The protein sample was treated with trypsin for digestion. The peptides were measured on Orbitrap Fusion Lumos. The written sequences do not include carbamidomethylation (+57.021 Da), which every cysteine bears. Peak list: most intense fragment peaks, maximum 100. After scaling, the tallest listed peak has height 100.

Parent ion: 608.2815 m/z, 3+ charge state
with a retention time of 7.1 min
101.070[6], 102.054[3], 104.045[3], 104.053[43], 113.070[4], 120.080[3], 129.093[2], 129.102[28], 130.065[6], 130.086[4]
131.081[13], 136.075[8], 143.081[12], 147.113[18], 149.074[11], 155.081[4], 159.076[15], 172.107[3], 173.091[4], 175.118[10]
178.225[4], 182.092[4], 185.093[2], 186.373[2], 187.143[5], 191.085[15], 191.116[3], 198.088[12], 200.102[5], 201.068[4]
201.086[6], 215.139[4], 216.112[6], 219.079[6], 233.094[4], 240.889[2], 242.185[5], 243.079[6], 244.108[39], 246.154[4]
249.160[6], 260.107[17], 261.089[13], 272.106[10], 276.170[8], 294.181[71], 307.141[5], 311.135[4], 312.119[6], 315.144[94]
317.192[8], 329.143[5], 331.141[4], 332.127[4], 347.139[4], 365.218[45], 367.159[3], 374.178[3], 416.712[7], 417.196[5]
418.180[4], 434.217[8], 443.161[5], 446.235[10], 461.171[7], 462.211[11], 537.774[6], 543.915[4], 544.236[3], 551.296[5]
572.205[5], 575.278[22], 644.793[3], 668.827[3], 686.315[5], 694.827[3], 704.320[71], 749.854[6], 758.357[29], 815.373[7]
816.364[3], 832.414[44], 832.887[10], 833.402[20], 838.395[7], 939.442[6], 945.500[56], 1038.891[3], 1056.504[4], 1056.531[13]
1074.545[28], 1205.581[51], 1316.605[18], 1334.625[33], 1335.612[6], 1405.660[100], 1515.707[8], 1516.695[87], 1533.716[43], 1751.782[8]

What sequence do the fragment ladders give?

Precursor: m/z 608.2815; charge: 3+; neutral mass: 1821.823 Da.

y ladder, read from the C-terminal end, beginning with water plus a proton (19.018):
y1 175.118: +156.100 = R
y2 246.154: +71.036 = A
y3 317.192: +71.038 = A
y4 446.235: +129.043 = E
y5 575.278: +129.043 = E
y6 704.320: +129.042 = E
y7 832.414: +128.094 = K
y8 945.500: +113.086 = L/I
y9 1074.545: +129.045 = E
y10 1205.581: +131.036 = M
y11 1334.625: +129.044 = E
y12 1405.660: +71.035 = A
y13 1533.716: +128.056 = Q
y15 1751.782: +218.066 = possibly A + M(+15.99), or M + S (order not shown)
From the final y ion to the whole peptide (MH+): 71.05 = A

From these steps alone: A[218.066]QAEMELKEEEAAR. L = Leu or Ile.

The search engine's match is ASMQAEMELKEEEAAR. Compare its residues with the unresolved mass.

218.066: SM, 218.073 by calculation
The whole peptide comes to 1821.824 Da, against 1821.823 measured.

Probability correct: 99%
Annotation:
| m/z | ion |
|---|---|
| 101.070 | imm. Q |
| 102.054 | imm. E |
| 104.053 | imm. M |
| 131.081 | a2 |
| 143.081 | internal-AA |
| 159.076 | b2 |
| 172.107 | internal-QA-CO |
| 173.091 | internal-AE-CO |
| 175.118 | y1 |
| 191.085 | internal-SM-CO |
| 200.102 | internal-QA |
| 201.068 | internal-SM-H2O |
| 201.086 | internal-AE |
| 219.079 | internal-SM |
| 233.094 | internal-EM-CO |
| 242.185 | internal-LK |
| 243.079 | internal-EM-H2O |
| 246.154 | y2 |
| 260.107 | internal-MQ |
| 261.089 | internal-EM |
| 272.106 | b3-H2O |
| 311.135 | internal-QAE-H2O |
| 317.192 | y3 |
| 329.143 | internal-QAE |
| 331.141 | internal-MQA |
| 332.127 | internal-AEM |
| 347.139 | internal-SMQ |
| 416.712 | y7^2+ |
| 446.235 | y4 |
| 461.171 | internal-AEME |
| 537.774 | y9^2+ |
| 575.278 | y5 |
| 686.315 | y6-H2O |
| 694.827 | y12-NH3^2+ |
| 704.320 | y6 |
| 758.357 | y13-H2O^2+ |
| 832.414 | y7 |
| 832.887 | y14^2+ |
| 945.500 | y8 |
| 1056.531 | y9-H2O |
| 1074.545 | y9 |
| 1205.581 | y10 |
| 1316.605 | y11-H2O |
| 1334.625 | y11 |
| 1405.660 | y12 |
| 1515.707 | y13-H2O |
| 1516.695 | y13-NH3 |
| 1533.716 | y13 |
| 1751.782 | y15 |